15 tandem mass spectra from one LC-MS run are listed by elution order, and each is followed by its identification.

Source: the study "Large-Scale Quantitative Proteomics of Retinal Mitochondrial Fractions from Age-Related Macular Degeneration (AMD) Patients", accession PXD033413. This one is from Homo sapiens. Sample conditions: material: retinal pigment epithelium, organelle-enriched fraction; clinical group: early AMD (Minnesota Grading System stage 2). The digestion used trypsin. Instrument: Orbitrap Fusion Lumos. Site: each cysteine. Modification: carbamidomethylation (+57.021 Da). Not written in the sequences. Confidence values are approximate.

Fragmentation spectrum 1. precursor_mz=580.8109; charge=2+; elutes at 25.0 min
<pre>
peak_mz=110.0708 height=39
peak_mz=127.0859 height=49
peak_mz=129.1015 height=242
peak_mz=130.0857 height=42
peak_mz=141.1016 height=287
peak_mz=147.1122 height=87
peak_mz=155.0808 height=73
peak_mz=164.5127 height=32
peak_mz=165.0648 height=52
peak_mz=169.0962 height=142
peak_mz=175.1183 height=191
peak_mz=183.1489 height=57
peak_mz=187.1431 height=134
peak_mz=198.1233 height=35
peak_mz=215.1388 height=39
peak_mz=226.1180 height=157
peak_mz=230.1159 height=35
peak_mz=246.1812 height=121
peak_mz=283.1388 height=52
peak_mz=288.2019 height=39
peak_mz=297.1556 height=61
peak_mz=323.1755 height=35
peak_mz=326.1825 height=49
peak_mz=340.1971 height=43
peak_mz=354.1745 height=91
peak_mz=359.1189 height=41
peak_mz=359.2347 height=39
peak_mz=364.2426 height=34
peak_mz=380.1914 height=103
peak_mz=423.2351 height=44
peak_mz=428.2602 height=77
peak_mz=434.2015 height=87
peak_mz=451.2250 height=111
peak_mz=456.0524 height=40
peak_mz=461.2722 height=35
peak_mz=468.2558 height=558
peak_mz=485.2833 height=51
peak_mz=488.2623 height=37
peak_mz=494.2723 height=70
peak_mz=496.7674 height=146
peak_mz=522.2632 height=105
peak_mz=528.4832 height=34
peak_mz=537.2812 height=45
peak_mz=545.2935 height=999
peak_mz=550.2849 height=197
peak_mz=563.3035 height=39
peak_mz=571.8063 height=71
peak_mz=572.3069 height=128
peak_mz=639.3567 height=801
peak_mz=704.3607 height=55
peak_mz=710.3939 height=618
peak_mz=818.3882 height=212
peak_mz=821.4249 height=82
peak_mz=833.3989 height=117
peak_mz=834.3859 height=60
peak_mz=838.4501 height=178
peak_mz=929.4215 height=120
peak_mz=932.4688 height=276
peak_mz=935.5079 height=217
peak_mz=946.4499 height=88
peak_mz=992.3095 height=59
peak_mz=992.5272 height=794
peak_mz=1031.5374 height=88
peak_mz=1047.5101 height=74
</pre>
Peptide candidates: {"APGPQAGPGPGVR": "high, 99%"}
PTMs: none
Organism: Homo sapiens
Order not fixed by the main ion series: G7-P8, P10-V12
Marked peaks: 127.0859 int(PG-CO), 141.1016 a_2, 155.0808 int(PG), 169.0962 b_2, 175.1183 y_1, 198.1233 a_3, 226.1180 b_3, 283.1388 int(GPQ), 297.1556 int(PQA), 323.1755 b_4, 354.1745 int(GPQA), 380.1914 int(PGPQ), 423.2351 a_5, 428.2602 y_4, 434.2015 b_5-NH3, 451.2250 b_5, 468.2558 y_10++, 485.2833 y_5, 494.2723 a_6, 496.7674 y_11++, 522.2632 b_6, 545.2935 y_12++, 571.8063 p-H2O++, 639.3567 y_7, 710.3939 y_8, 821.4249 y_9-NH3, 838.4501 y_9, 935.5079 y_10, 992.5272 y_11

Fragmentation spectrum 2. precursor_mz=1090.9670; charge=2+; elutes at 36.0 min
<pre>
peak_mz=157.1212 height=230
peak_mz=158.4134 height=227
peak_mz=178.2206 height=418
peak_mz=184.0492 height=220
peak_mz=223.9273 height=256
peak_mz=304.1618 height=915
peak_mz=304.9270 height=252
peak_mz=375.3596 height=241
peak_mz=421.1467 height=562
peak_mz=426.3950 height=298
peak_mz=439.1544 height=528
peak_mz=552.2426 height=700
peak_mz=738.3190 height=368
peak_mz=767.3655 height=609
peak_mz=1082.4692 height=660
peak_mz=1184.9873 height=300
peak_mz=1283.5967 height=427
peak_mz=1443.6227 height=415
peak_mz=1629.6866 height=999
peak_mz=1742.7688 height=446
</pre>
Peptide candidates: {"EDGHLWCATTQDYGKDER": "fairly high, 90%"}
PTMs: only the fixed ones
Organism: Homo sapiens
Order not fixed by the main ion series: E1-H4, A8-D12, Y13-D16, E17-R18
Marked peaks: 304.1618 y_2, 421.1467 b_4-H2O, 439.1544 b_4, 552.2426 b_5, 738.3190 b_6, 767.3655 y_6, 1082.4692 p-NH3++, 1283.5967 y_11, 1443.6227 y_12, 1629.6866 y_13, 1742.7688 y_14

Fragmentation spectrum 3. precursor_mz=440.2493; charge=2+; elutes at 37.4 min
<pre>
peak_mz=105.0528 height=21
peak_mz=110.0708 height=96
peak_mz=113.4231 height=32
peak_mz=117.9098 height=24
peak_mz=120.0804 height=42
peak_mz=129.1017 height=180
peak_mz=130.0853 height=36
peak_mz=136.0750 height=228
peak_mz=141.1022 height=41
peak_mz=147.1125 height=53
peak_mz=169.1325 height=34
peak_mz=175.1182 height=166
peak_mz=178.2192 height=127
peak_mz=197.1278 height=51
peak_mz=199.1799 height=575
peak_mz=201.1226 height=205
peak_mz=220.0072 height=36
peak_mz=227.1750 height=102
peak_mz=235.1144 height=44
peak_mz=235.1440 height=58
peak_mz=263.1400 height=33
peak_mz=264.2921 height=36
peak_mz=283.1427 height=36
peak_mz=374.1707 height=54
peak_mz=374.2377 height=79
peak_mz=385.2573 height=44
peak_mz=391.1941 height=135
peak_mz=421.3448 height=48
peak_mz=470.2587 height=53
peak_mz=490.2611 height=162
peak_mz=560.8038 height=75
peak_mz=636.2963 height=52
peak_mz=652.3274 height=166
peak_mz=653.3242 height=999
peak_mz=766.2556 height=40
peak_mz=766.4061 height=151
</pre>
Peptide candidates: {"LIYVSER": "high, 99%"}
PTMs: none
Organism: Homo sapiens
Order not fixed by the main ion series: S5-E6
Marked peaks: 136.0750 imm(Y), 175.1182 y_1, 199.1799 a_2, 227.1750 b_2, 235.1440 int(YV-CO), 263.1400 int(YV), 374.1707 y_3-NH3, 391.1941 y_3, 490.2611 y_4, 636.2963 y_5-NH3, 653.3242 y_5, 766.4061 y_6

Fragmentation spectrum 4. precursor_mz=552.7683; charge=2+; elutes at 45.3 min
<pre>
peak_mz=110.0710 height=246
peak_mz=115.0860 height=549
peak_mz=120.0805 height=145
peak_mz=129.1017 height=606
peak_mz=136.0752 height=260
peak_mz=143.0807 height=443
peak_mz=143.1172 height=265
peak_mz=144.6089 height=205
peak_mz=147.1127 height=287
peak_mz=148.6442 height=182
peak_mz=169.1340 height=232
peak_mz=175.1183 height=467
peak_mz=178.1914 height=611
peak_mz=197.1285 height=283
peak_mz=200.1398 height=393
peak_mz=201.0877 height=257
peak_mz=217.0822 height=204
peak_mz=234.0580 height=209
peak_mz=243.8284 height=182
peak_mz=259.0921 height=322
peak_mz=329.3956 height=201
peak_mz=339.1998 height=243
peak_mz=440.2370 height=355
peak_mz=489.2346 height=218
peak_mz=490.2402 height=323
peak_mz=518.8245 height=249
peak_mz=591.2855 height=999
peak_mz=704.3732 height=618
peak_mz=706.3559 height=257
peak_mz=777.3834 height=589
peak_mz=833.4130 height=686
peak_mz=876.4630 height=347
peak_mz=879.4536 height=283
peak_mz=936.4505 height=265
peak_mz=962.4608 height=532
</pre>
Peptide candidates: {"AAEELTWER": "high, 99%"}
PTMs: none
Organism: Homo sapiens
Order not fixed by the main ion series: W7-E8
Marked peaks: 115.0860 a_2, 143.0807 b_2, 175.1183 y_1, 490.2402 y_3, 591.2855 y_4, 704.3732 y_5, 833.4130 y_6, 962.4608 y_7

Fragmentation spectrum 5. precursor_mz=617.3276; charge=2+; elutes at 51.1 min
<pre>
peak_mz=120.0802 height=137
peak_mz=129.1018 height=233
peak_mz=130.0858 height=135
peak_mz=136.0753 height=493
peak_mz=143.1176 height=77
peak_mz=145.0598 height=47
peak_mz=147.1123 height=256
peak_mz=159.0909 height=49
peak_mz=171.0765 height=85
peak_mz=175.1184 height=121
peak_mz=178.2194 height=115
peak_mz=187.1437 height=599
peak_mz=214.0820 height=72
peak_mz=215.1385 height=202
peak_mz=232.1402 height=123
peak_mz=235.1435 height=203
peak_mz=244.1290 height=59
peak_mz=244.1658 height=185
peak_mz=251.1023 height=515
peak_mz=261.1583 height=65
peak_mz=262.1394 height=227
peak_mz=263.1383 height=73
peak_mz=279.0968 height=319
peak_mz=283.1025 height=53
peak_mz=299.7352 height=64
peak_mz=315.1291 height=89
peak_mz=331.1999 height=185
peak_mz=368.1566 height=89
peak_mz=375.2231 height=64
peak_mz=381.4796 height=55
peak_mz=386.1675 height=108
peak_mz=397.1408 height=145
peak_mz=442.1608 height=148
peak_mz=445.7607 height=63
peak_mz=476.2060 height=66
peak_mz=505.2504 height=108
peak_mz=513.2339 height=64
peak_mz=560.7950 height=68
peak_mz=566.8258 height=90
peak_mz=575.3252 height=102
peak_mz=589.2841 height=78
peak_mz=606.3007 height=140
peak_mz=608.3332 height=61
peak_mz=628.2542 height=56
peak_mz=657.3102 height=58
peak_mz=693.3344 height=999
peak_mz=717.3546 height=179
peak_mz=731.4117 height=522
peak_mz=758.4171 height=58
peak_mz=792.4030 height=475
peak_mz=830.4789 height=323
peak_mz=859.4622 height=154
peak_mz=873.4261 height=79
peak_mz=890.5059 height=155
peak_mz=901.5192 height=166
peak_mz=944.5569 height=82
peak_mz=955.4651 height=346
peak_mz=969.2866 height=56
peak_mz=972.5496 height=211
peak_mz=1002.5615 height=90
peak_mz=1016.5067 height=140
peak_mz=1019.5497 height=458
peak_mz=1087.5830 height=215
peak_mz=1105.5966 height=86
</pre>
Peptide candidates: {"SGSTAVGVMISPK": "high, 99%"}
PTMs: none
Organism: Homo sapiens
Order not fixed by the main ion series: S1-G2, G7-V8, M9-I10
Marked peaks: 129.1018 y_1-H2O, 130.0858 y_1-NH3, 145.0598 b_2, 147.1123 y_1, 214.0820 b_3-H2O, 244.1658 y_2, 315.1291 b_4-H2O, 331.1999 y_3, 386.1675 b_5-H2O, 575.3252 y_5, 608.3332 p-H2O++, 731.4117 y_7, 830.4789 y_8, 901.5192 y_9, 1002.5615 y_10

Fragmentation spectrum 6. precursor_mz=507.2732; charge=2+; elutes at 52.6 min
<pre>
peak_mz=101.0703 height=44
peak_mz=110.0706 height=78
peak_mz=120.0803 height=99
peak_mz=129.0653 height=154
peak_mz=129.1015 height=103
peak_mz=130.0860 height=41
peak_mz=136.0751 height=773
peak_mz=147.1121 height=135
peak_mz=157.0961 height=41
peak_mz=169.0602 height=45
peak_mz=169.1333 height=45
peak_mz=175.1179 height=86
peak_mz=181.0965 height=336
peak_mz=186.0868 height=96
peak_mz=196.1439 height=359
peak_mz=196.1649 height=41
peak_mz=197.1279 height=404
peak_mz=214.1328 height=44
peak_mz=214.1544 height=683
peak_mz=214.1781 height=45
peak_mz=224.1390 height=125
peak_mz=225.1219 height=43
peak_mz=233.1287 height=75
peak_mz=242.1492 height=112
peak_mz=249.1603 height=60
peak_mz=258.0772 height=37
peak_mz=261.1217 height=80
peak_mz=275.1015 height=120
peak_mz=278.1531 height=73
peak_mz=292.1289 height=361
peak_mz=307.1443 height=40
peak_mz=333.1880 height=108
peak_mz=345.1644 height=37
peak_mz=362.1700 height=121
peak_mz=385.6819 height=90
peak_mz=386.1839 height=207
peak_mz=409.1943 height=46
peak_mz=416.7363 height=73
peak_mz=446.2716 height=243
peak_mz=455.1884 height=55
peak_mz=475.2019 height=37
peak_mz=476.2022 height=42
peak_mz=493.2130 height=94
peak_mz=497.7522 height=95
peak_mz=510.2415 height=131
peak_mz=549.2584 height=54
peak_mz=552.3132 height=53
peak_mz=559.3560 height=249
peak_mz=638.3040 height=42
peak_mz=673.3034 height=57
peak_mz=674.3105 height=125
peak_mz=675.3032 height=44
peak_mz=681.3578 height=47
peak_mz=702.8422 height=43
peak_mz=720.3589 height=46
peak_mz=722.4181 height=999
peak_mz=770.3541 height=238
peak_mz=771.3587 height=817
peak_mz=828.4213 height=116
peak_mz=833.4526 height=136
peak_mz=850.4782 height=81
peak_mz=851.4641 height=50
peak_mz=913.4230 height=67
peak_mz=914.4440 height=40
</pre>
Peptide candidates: {"YQYLLTGR": "high, 99%"}
PTMs: none
Organism: Homo sapiens
Order not fixed by the main ion series: T6-G7
Marked peaks: 101.0703 imm(Q), 136.0751 imm(Y), 175.1179 y_1, 275.1015 b_2-NH3, 292.1289 b_2, 333.1880 y_3, 416.7363 y_7-H2O++, 446.2716 y_4, 455.1884 b_3, 559.3560 y_5, 681.3578 b_5, 722.4181 y_6, 833.4526 y_7-NH3, 850.4782 y_7
Probable second peptide in the scan: QIPYTMMK, charge 2, m/z 506.25; its peaks: 147.1121 y_1, 242.1492 b_2, 278.1531 y_2, 409.1943 y_3, 510.2415 y_4, 673.3034 y_5, 770.3541 y_6

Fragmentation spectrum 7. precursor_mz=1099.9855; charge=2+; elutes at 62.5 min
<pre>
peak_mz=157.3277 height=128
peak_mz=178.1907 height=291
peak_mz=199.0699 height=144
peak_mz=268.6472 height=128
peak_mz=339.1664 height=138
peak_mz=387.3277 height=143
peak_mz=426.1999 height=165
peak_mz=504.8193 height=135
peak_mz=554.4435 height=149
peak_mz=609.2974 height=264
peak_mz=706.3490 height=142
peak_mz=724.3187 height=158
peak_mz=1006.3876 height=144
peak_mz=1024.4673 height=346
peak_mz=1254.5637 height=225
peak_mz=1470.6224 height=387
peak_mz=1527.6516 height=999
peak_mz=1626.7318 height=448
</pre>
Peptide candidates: {"ELNSEVGSETESNVDSEFAR": "fairly high, 90%"}
PTMs: none
Organism: Homo sapiens
Order not fixed by the main ion series: E1-E5, S8-E9, T10-E11, S12-V14, S16-R20
Marked peaks: 339.1664 b_3-H2O, 426.1999 b_4-H2O, 609.2974 y_5, 724.3187 y_6, 1024.4673 y_9, 1254.5637 y_11, 1470.6224 y_13, 1527.6516 y_14, 1626.7318 y_15

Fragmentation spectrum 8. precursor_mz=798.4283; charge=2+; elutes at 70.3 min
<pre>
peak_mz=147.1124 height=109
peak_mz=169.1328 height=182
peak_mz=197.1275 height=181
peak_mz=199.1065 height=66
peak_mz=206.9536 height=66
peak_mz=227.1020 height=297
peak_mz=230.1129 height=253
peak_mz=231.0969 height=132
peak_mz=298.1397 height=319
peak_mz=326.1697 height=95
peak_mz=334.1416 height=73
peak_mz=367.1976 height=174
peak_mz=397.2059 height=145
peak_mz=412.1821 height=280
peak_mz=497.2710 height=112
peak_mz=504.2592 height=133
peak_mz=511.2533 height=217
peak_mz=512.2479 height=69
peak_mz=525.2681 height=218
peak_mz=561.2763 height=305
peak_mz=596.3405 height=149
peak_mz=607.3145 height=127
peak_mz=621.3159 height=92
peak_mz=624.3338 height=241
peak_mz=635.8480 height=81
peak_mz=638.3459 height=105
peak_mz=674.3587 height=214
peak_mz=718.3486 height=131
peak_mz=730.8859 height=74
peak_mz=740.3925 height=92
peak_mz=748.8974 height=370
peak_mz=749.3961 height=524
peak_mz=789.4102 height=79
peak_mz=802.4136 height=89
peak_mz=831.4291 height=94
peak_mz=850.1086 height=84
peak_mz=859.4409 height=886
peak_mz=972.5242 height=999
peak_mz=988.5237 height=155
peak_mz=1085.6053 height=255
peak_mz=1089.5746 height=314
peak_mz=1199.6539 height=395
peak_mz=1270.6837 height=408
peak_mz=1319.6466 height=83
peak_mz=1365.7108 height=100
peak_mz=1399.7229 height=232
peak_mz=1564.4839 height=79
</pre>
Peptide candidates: {"VPEANILGQIGHGYK": "high, 99%"}
PTMs: none
Organism: Homo sapiens
Order not fixed by the main ion series: G13-Y14
Marked peaks: 147.1124 y_1, 169.1328 a_2, 197.1275 b_2, 199.1065 int(PE-CO), 227.1020 int(PE), 298.1397 int(PEA), 326.1697 b_3, 367.1976 y_3, 397.2059 b_4, 412.1821 int(PEAN), 504.2592 y_4, 511.2533 b_5, 525.2681 int(PEANI), 561.2763 y_5, 596.3405 a_6, 607.3145 b_6-NH3, 624.3338 b_6, 635.8480 y_12++, 638.3459 int(PEANIL), 674.3587 y_6, 748.8974 y_14++, 749.3961 y_14++ 13C, 802.4136 y_7, 859.4409 y_8, 972.5242 y_9, 1085.6053 y_10, 1199.6539 y_11, 1270.6837 y_12, 1399.7229 y_13

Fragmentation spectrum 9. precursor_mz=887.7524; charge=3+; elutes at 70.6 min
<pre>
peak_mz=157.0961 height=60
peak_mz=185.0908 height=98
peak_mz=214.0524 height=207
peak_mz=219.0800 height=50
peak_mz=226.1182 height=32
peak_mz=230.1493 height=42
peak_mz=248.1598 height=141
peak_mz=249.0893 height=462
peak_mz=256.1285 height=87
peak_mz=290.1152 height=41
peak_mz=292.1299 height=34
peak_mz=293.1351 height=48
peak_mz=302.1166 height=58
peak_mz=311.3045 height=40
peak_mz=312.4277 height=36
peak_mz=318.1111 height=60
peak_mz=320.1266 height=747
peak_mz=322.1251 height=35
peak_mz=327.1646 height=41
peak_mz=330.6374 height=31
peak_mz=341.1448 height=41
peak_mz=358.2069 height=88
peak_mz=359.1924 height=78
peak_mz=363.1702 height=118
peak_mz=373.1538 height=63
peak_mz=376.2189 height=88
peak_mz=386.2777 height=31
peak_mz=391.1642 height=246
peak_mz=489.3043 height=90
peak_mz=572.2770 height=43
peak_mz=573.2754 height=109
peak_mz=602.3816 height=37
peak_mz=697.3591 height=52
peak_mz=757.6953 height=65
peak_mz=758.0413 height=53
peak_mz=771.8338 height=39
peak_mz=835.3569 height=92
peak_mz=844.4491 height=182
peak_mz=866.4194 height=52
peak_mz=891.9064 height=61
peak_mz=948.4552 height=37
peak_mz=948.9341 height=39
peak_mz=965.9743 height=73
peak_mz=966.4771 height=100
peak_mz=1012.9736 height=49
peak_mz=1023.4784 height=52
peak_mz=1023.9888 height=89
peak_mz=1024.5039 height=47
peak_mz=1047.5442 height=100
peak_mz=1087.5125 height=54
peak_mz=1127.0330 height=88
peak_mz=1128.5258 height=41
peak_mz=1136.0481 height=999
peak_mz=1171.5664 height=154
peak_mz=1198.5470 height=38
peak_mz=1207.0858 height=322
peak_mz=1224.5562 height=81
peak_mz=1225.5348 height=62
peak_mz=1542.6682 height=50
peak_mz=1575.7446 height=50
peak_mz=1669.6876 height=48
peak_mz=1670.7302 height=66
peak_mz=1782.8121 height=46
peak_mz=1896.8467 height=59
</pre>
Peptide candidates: {"TM[+15.9949]AAPQDSLRPGEEDEGMQLLQTK": "fairly high, 90%"}
PTMs: oxidation on M2
Organism: Homo sapiens
Order not fixed by the main ion series: T1-M2, P5-Q6, S8-R10, P11-D15, E16-Q19, T23-K24
Marked peaks: 185.0908 b_2-CH4SO, 219.0800 int(M[+15.9949]A), 226.1182 int(PQ), 230.1493 y_2-H2O, 248.1598 y_2, 249.0893 b_2, 256.1285 b_3-CH4SO, 290.1152 int(M[+15.9949]AA), 292.1299 a_3, 302.1166 b_3-H2O, 318.1111 int(EGM), 320.1266 b_3, 327.1646 b_4-CH4SO, 341.1448 int(PQD), 358.2069 y_3-H2O, 359.1924 y_3-NH3, 363.1702 a_4, 373.1538 b_4-H2O, 376.2189 y_3, 391.1642 b_4, 489.3043 y_4, 573.2754 y_10-NH3++, 602.3816 y_5, 697.3591 int(PQDSLR), 844.4491 y_7-NH3, 866.4194 p-CH4SO+++, 965.9743 y_17++, 966.4771 y_17++ 13C, 1023.4784 y_18++, 1023.9888 y_18++ 13C, 1047.5442 y_9, 1087.5125 b_10, 1127.0330 y_20-H2O++, 1136.0481 y_20++, 1171.5664 y_21++, 1198.5470 b_22-H2O++, 1207.0858 y_22++, 1224.5562 b_12-NH3

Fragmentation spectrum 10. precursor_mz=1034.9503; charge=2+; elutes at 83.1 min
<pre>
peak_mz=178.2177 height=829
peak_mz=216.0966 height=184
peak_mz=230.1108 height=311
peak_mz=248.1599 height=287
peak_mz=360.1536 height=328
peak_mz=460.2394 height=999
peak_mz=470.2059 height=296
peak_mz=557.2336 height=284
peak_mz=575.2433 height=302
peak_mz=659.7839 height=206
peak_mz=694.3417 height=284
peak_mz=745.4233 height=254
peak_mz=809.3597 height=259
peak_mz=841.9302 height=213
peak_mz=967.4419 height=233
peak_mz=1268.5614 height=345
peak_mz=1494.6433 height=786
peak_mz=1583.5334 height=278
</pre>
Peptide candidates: {"[-17.0265]-QFTQSPETEASADSFPDTK": "fairly high, 90%"}
PTMs: cyclisation to pyroglutamate on the N-terminus
Organism: Homo sapiens
Order not fixed by the main ion series: Q1-T3, Q4-S5, P6-E7, T8-A10, S11-A12, S14-F15, P16-D17, T18-K19
Marked peaks: 216.0966 int(QS), 230.1108 int(TQ), 248.1599 y_2, 360.1536 b_3, 460.2394 y_4, 470.2059 b_4-H2O, 557.2336 b_5-H2O, 575.2433 b_5, 694.3417 y_6, 809.3597 y_7, 967.4419 y_9, 1268.5614 y_12, 1494.6433 y_14

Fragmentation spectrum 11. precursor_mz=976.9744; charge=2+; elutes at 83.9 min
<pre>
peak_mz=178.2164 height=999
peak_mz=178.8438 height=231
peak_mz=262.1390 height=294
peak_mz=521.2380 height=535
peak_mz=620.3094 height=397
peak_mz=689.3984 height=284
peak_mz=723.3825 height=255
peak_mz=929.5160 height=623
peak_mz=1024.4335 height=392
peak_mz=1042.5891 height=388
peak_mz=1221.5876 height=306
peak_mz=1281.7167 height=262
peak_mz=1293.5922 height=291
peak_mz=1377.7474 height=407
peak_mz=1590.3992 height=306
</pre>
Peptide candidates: {"GMEEEPTHLPLVVCVDK": "fairly high, 90%"}
PTMs: only the fixed ones
Organism: Homo sapiens
Order not fixed by the main ion series: G1-E5, P6-H8, P10-V12, C14-V15, D16-K17
Marked peaks: 262.1390 y_2, 521.2380 y_4, 620.3094 y_5, 929.5160 y_8, 1024.4335 b_9, 1042.5891 y_9, 1377.7474 y_12

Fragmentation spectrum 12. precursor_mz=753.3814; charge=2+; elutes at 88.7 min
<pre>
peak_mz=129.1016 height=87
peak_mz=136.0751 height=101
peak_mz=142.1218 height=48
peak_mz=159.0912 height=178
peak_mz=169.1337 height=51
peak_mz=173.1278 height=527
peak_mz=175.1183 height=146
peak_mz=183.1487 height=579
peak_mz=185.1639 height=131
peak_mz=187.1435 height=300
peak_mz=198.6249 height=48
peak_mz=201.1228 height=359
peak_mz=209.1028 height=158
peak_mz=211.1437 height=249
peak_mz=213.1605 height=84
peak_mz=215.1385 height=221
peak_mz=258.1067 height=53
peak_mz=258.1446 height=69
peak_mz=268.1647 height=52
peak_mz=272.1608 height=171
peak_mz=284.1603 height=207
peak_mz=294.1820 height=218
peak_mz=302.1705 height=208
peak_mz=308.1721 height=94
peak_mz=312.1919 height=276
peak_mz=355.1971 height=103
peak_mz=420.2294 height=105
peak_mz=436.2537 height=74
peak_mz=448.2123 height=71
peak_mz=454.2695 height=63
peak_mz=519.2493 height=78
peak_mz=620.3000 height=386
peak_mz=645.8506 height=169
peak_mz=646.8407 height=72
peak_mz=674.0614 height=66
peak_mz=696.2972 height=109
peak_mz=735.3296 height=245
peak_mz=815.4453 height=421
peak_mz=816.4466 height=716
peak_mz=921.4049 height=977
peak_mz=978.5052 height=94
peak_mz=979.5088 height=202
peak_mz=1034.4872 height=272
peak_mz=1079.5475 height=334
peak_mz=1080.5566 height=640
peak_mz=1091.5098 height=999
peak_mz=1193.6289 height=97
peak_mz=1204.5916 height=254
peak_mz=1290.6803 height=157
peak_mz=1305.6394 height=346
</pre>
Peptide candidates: {"TVTLGIWDTAGSER": "high, 99%"}
PTMs: none
Organism: Homo sapiens
Order not fixed by the main ion series: T1-V2, G11-E13
Marked peaks: 159.0912 imm(W), 173.1278 a_2, 175.1183 y_1, 187.1435 int(TL-CO), 201.1228 b_2, 215.1385 int(TL), 272.1608 int(TLG), 284.1603 b_3-H2O, 302.1705 b_3, 448.2123 y_4, 454.2695 b_5-H2O, 519.2493 y_5, 620.3000 y_6, 735.3296 y_7, 921.4049 y_8, 1034.4872 y_9, 1091.5098 y_10, 1204.5916 y_11, 1305.6394 y_12

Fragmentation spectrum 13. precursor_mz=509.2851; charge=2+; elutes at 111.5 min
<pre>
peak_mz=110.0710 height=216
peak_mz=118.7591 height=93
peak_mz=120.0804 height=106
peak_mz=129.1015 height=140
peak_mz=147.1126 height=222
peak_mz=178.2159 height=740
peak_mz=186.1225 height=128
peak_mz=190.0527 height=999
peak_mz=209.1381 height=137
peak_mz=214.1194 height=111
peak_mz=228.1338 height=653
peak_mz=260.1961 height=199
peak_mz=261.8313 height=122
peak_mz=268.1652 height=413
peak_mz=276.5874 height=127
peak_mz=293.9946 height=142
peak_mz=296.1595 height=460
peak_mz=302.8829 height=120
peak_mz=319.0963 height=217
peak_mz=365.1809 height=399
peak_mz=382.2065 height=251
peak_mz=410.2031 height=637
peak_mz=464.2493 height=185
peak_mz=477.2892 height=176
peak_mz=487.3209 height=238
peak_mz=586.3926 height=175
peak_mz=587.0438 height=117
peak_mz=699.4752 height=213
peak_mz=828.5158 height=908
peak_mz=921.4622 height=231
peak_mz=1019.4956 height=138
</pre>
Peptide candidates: {"[+42.0106]-M[+15.9949]ELVQVLK": "high, 99%"}
PTMs: acetylation on the N-terminus and oxidation on M1
Organism: Homo sapiens
Order not fixed by the main ion series: Q5-V6
Marked peaks: 129.1015 y_1-H2O, 147.1126 y_1, 190.0527 b_1, 260.1961 y_2, 319.0963 b_2, 477.2892 p-CH4SO++, 487.3209 y_4, 586.3926 y_5, 699.4752 y_6, 828.5158 y_7

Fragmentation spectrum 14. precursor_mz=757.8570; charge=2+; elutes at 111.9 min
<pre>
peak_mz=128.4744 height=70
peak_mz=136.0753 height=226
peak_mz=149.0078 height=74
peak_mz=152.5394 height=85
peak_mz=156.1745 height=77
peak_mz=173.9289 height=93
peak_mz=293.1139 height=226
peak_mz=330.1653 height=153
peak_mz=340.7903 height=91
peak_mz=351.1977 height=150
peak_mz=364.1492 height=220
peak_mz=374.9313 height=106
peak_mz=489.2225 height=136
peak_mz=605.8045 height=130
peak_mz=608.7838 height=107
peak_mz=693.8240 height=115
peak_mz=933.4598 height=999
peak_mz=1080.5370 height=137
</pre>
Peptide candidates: {"YEAAFPFLSPCGR": "fairly high, 90%"}
PTMs: only the fixed ones
Organism: Homo sapiens
Order not fixed by the main ion series: Y1-E2, P6-S9, P10-R13
Marked peaks: 136.0753 imm(Y), 293.1139 b_2, 364.1492 b_3, 489.2225 y_4, 933.4598 y_8, 1080.5370 y_9

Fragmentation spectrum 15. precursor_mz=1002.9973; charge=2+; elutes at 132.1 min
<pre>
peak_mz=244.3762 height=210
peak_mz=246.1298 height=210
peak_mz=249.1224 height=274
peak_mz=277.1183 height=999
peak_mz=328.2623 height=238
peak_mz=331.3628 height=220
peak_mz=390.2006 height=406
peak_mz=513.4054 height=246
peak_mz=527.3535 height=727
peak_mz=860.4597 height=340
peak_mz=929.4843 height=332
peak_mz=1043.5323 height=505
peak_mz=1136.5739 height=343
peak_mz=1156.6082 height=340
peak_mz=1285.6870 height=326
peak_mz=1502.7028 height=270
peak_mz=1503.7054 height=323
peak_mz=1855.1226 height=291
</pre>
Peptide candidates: {"FELLGCELNGCANPLGLK": "fairly high, 90%"}
PTMs: only the fixed ones
Organism: Homo sapiens
Order not fixed by the main ion series: F1-E2, G5-E7, G10-N13, P14-K18
Marked peaks: 249.1224 a_2, 277.1183 b_2, 390.2006 b_3, 527.3535 y_5, 929.4843 y_9, 1043.5323 y_10, 1156.6082 y_11, 1502.7028 y_14, 1503.7054 y_14 13C